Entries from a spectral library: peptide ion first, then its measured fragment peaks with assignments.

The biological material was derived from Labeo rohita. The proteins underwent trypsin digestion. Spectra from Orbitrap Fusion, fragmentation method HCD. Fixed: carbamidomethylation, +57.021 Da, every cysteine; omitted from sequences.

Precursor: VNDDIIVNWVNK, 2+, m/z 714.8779
'120.080': 149
'129.101': 154 = y1-H2O
'136.074': 396
'147.111': 142 = y1
'169.095': 165
'173.468': 399
'197.090': 188 = b2-NH3
'214.117': 522 = b2
'230.075': 240 = int. ND
'261.153': 389 = y2
'301.127': 105 = int. NW
'327.200': 140 = int. IVN
'329.143': 176 = b3
'344.143': 132 = int. DDI
'345.101': 418 = int. NDD
'360.221': 203 = y3
'400.195': 251 = int. VNW
'427.142': 264 = b4-NH3
'430.189': 107
'444.169': 479 = b4
'458.184': 263 = int. NDDI
'512.232': 122
'513.276': 134 = int. IVNW
'529.261': 191 = a5
'546.299': 255 = y4
'557.255': 166 = b5
'660.341': 429 = y5
'670.341': 87 = b6
'703.392': 112
'759.407': 884 = y6
'796.353': 250
'816.473': 174
'855.459': 87 = y7-NH3
'872.490': 1000 = y7
'909.436': 241
'985.574': 160 = y8
'1073.608': 107
'1100.598': 221 = y9
'1215.624': 374 = y10
'1329.659': 101 = y11
Assignment confidence: 99%

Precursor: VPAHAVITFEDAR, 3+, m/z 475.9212
'110.070': 278 = immonium H
'120.080': 672 = immonium F
'129.101': 868
'136.075': 195
'147.112': 158
'159.091': 127
'173.475': 435
'175.118': 339 = y1
'187.143': 116 = int. IT-CO
'197.127': 216 = b2
'209.102': 223 = int. AH
'215.137': 175 = int. IT
'221.127': 210
'235.116': 135
'246.154': 1000 = y2
'274.170': 194
'288.202': 258
'306.154': 256 = int. PAH
'361.182': 300 = y3
'377.191': 357 = int. PAHA
'405.223': 128 = b4
'448.265': 136
'469.217': 254
'490.223': 524 = y4
'501.265': 252
'547.330': 132 = a6
'575.327': 398 = b6
'589.344': 221 = int. PAHAVI
'590.812': 149
'602.312': 130
'637.292': 717 = y5
'644.370': 139
'698.344': 151
'713.338': 191
'738.338': 598 = y6
'771.452': 116 = b8-H2O
'851.421': 255 = y7
'854.505': 401
'950.489': 146 = y8
'1021.525': 143 = y9
Assignment confidence: 99%